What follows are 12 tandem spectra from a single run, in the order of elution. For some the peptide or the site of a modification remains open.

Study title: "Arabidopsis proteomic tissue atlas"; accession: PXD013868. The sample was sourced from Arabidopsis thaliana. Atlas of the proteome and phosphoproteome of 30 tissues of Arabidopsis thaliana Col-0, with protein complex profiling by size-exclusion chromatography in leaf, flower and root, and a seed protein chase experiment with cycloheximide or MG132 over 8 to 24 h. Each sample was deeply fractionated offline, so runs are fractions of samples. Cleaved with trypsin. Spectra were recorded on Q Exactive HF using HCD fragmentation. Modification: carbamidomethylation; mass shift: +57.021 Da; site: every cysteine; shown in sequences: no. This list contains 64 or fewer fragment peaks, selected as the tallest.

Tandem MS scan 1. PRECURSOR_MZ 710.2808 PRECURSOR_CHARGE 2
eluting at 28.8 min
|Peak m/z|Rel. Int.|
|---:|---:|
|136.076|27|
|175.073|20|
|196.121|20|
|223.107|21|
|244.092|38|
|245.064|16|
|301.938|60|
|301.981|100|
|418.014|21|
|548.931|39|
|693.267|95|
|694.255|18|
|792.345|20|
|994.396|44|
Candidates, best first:
1. SSSYDSVSDNDDK picked at isotope +1, probable, 90%
Identified fragments: 693.267 y_6, 994.396 y_9, 244.092 b_3-H2O, 136.076 immonium Y, 175.073 b_2, 792.345 y_7

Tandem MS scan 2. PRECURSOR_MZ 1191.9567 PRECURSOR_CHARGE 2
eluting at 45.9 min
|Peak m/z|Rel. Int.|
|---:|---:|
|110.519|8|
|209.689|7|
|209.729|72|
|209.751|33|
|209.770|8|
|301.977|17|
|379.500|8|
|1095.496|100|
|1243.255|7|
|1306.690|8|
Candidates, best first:
1. SWTNNSDCCYWDGITCDTK, uncertain, 55%
Identified fragments: 1095.496 y_9

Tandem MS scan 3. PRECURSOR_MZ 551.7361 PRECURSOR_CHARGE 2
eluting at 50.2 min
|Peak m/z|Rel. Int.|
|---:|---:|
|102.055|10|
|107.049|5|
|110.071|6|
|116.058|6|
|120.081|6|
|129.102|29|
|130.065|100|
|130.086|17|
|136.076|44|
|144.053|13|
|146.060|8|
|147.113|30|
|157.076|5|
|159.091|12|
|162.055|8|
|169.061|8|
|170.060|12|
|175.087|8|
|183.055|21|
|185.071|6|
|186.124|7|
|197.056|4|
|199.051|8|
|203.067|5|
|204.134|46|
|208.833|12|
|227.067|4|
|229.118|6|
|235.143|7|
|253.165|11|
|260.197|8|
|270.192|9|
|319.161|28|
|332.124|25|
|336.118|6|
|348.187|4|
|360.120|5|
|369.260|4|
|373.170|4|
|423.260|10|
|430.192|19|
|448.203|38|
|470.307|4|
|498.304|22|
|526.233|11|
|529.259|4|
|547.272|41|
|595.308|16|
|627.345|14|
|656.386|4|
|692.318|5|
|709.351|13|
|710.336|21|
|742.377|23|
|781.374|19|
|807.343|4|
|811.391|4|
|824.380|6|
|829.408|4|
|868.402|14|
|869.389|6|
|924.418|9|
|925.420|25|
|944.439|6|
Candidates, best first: no confident match
Some peaks fit a peptide that may have been co-isolated: LRVEEDSDNGDYLK [z=3] - 147.113 y_1, 260.197 y_2, 270.192 b_2, 369.260 b_3, 423.260 y_3, 498.304 b_4, 595.308 y_5, 627.345 b_5, 709.351 y_6, 742.377 b_6, 824.380 y_7, 829.408 b_7

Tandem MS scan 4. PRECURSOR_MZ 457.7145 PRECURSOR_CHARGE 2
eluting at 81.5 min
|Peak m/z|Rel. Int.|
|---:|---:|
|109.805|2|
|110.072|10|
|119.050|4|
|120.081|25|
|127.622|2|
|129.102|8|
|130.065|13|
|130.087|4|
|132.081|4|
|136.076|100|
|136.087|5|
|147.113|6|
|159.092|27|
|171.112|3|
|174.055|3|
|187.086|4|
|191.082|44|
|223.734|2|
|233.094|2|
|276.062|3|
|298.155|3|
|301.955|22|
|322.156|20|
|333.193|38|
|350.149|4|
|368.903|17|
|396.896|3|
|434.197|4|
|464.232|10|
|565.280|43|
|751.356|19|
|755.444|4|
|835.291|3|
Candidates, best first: no reliable match

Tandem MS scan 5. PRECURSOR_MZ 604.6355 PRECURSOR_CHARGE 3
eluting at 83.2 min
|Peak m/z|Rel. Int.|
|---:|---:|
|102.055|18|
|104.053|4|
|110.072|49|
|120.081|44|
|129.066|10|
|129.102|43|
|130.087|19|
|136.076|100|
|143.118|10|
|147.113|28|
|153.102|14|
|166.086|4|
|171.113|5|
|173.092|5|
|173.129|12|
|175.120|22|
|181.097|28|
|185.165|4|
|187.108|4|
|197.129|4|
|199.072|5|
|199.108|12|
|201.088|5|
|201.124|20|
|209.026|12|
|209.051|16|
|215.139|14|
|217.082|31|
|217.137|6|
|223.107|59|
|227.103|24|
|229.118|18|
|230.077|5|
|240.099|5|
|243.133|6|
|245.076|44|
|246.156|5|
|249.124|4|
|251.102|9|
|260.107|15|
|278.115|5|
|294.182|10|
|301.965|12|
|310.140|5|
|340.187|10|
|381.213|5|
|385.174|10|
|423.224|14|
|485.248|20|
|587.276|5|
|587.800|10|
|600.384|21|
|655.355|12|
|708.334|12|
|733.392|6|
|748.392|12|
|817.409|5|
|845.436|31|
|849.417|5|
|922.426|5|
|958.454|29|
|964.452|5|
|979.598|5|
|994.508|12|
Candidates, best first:
1. YNDFEGKLPPEIFDK, uncertain, 55%
Identified fragments: 136.076 immonium Y, 120.081 immonium F, 129.102 y_1-H2O, 845.436 y_7, 147.113 y_1, 130.087 y_1-NH3, 102.055 immonium E, 260.107 b_2-H2O, 423.224 y_7++, 748.392 y_6, 340.187 internal PEI, 278.115 b_2

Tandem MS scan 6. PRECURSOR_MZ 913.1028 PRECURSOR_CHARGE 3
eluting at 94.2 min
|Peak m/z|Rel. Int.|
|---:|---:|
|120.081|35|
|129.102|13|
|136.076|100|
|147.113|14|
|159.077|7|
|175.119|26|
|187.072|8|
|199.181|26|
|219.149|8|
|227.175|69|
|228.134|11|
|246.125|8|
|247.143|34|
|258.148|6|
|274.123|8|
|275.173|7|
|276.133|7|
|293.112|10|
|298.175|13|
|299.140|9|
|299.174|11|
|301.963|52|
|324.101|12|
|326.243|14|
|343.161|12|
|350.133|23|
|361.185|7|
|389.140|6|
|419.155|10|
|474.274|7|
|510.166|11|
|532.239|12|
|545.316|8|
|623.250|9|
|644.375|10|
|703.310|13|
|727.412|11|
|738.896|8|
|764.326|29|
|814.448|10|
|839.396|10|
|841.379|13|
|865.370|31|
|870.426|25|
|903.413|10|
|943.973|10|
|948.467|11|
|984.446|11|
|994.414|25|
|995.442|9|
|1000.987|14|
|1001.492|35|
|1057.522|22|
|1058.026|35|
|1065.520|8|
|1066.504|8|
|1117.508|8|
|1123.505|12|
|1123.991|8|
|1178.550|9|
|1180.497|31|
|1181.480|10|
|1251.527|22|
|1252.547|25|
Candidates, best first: none found

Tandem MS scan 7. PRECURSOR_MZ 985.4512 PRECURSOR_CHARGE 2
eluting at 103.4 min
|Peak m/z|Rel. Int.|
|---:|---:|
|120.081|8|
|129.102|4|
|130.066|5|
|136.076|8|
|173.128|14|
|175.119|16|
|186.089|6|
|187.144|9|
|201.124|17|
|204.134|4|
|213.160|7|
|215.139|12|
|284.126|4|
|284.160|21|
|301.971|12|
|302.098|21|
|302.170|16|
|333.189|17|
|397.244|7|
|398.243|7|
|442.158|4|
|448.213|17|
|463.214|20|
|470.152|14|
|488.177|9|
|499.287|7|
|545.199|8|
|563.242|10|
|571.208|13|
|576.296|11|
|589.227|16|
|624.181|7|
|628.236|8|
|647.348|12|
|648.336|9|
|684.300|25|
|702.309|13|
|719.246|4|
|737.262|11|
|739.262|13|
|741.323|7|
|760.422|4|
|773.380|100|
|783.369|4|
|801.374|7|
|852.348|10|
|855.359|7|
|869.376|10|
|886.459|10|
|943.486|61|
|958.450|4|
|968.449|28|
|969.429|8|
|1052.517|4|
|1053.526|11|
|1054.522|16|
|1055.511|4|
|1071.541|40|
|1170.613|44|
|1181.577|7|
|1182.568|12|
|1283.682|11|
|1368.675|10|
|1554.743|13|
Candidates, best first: no confident match

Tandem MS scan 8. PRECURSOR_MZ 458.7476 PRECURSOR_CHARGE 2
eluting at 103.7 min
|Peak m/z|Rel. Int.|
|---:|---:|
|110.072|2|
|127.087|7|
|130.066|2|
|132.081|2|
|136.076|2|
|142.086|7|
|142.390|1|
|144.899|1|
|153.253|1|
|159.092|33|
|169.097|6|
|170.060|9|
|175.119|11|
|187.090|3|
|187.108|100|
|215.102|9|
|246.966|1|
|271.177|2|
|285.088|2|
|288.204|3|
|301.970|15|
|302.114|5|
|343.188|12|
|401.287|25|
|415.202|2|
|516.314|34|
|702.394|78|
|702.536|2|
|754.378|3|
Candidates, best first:
1. DVWDLLR, probable, 90%
Identified fragments: 187.108 a_2, 702.394 y_5, 516.314 y_4, 159.092 immonium W, 401.287 y_3, 343.188 y_5-NH3++, 175.119 y_1, 215.102 b_2, 302.114 internal WD, 288.204 y_2, 271.177 y_2-NH3

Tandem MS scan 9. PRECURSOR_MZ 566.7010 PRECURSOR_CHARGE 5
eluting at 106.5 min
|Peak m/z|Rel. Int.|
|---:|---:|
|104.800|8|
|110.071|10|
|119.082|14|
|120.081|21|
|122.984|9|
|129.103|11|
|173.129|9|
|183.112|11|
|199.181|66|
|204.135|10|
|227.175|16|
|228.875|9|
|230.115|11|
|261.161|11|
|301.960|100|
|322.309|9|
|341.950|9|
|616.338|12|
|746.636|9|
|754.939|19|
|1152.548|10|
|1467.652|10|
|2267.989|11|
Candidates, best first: not identified

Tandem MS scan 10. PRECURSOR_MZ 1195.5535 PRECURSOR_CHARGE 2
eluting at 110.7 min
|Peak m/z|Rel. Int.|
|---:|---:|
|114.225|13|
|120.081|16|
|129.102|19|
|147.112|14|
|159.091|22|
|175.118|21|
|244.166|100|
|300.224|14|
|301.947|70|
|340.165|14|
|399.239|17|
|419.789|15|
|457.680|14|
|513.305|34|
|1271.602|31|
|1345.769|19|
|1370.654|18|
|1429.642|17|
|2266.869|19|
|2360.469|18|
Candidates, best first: no confident match

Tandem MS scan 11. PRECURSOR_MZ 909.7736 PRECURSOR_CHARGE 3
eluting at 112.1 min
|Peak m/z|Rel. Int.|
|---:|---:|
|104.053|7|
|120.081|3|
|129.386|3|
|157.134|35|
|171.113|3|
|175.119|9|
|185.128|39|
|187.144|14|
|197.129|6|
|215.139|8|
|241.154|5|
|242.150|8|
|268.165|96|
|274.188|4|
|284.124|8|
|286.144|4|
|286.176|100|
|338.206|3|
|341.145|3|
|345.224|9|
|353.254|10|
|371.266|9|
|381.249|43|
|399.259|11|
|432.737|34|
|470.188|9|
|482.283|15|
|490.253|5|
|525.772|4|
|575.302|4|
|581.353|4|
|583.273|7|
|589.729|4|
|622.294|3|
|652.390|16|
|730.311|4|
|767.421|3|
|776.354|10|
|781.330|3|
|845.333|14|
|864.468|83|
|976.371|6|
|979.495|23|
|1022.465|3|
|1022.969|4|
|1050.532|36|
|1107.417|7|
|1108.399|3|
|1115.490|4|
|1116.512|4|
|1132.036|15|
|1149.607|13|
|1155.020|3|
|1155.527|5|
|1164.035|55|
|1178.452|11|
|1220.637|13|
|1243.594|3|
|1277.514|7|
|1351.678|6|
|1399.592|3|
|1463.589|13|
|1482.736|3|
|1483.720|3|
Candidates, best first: none found
Some peaks fit a peptide that may have been co-isolated: AITLPGEGEIM[Oxidation]DMMAVADPDAVHAVR [z=3] - 175.119 y_1, 185.128 b_2, 274.188 y_2, 286.176 b_3, 345.224 y_3, 399.259 b_4, 482.283 y_4, 581.353 y_5, 652.390 y_6, 767.421 y_7, 864.468 y_8, 979.495 y_9, 1050.532 y_10, 1149.607 y_11, 1220.637 y_12, 1243.594 b_12, 1351.678 y_13

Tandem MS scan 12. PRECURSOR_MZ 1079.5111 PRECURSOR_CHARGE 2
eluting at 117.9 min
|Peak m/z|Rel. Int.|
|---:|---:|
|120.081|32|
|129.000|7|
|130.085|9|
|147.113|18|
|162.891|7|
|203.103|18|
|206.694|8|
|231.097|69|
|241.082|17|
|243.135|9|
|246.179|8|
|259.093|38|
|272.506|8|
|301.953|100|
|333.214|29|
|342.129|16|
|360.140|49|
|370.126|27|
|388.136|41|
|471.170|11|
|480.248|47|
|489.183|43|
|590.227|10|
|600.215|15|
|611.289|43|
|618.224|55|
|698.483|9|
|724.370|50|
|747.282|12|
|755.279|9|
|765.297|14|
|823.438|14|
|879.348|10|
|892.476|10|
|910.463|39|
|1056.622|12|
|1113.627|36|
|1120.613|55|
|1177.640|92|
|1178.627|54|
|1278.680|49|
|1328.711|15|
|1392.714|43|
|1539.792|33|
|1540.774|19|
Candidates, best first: no peptide assigned